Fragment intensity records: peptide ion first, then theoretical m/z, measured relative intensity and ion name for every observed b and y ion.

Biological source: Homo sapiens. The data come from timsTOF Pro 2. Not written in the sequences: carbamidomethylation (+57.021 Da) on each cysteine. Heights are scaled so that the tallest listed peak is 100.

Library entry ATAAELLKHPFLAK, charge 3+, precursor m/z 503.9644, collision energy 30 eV
218.1499 32 y2
288.1812 50 y5++
331.2340 38 y3
420.7581 48 y7++
444.2089 5 b5
477.3002 31 y8++
533.8422 70 y9++
575.3552 40 y5
590.3297 28 b11++
598.3635 44 y10++
633.8821 100 y11++
669.4006 62 y12++
712.4141 35 y6
719.9245 33 y13++
840.5090 34 y7
935.5309 23 b9
953.5931 35 y8
1066.6771 24 y9
1195.7197 29 y10

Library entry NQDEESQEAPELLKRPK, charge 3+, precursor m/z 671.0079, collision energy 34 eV
243.1088 24 b2
358.1357 20 b3
377.7685 24 y6++
400.2667 45 y3
487.1783 33 b4
490.8162 38 y8++
526.3348 33 y9++
528.3616 20 y4
590.8561 35 y10++
616.2209 30 b5
641.4457 11 y5
654.8853 24 y11++
698.4014 32 y12++
703.2529 3 b6
754.5298 20 y6
762.9227 38 y13++
827.4440 52 y14++
883.5724 14 y7
884.9574 100 y15++
960.3541 43 b8
980.6251 21 y8
1031.3912 16 b9
1051.6622 27 y9
1180.7048 3 y10

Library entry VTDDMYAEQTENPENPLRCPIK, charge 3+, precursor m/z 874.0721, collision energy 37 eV
669.3533 21 y11++
725.2811 42 b6
733.8746 41 y12++
848.4278 53 y14++
912.9491 100 y15++
948.4677 42 y16++
1029.9993 55 y17++
1095.5195 45 y18++
1153.0330 24 y19++
1210.5465 57 y20++
1223.6565 26 y10
1261.0703 34 y21++

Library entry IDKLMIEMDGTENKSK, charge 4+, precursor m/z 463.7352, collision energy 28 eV
357.2133 44 b3
362.2398 50 y3
439.7143 59 y8++
476.2827 100 y4
601.3378 34 b5
763.3945 31 y7
878.4214 52 y8
1009.4619 16 y9
1138.5045 28 y10

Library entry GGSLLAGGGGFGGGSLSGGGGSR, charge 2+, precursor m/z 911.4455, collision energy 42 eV
428.2504 82 b5
490.2368 90 y6
499.2875 48 b6
556.3090 60 b7
577.2689 36 y7
613.3304 100 b8
670.3519 84 b9
690.3529 51 y8
1266.5822 44 y16
1323.6036 27 y17
1394.6407 48 y18

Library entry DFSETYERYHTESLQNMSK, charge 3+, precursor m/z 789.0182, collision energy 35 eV
479.2282 100 y4
607.2868 93 y5
715.3046 64 b11++
936.4455 93 y8
1028.4320 40 b8
1051.9761 79 y17++
1191.4952 56 b9

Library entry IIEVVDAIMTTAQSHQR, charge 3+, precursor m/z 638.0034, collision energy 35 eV
227.1754 72 b2
264.1379 80 y4++
303.1775 50 y2
356.2180 79 b3
414.2096 58 y7++
440.2365 35 y3
455.2864 42 b4
527.2685 31 y4
530.2537 52 y9++
586.7957 45 y10++
622.3142 64 y11++
655.3270 83 y5
669.3818 55 b6
679.8277 53 y12++
726.3641 40 y6
729.3619 53 y13++
740.4189 33 b7
778.8961 61 y14++
827.4119 21 y7
843.4174 100 y15++
928.4595 96 y8
1059.5000 66 y9
1085.5911 32 b10
1172.5841 32 y10
1243.6212 35 y11
1358.6481 50 y12

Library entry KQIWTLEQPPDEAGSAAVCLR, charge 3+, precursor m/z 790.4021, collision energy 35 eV
370.2449 51 b3
417.2185 26 y8++
448.2337 21 y3
514.2822 24 b8++
547.3021 23 y4
556.3242 27 b4
562.8086 36 b9++
618.3392 58 y5
623.2982 30 y12++
657.3719 43 b5
668.8484 27 b11++
671.8246 100 y13++
689.3763 22 y6
733.3698 27 b12++
735.8539 28 y14++
768.8883 20 b13++
770.4559 28 b6
776.4083 3 y7
833.4298 33 y8
840.9150 27 b15++
876.4336 31 b16++
899.4985 32 b7
904.4669 29 y9
907.4411 18 y17++
1027.5571 65 b8
1033.5095 22 y10
1124.6099 19 b9
1148.5365 11 y11
1245.5892 16 y12
1336.6896 20 b11
1342.6420 37 y13
1465.7322 4 b12

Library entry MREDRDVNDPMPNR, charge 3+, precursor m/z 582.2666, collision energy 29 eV
386.2146 16 y3
402.1769 60 b6++
508.7325 49 b8++
517.2551 40 y4
566.2460 100 b9++
614.3079 43 y5
729.3255 30 y12++
729.3348 29 y6
942.4462 32 y8

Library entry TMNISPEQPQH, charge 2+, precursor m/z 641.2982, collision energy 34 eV
284.1353 35 y2
347.1384 41 b3
381.1881 35 y3
460.2224 75 b4
509.2467 50 y4
547.2545 57 b5
638.2892 41 y5
735.3420 100 y6
822.3741 80 y7
901.4084 28 b8
935.4581 38 y8
1049.5011 58 y9
1126.5198 21 b10

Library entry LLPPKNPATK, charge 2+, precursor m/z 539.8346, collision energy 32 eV
416.2504 100 y4
658.3882 68 y6
755.4410 52 y7
831.5087 45 b8
852.4938 84 y8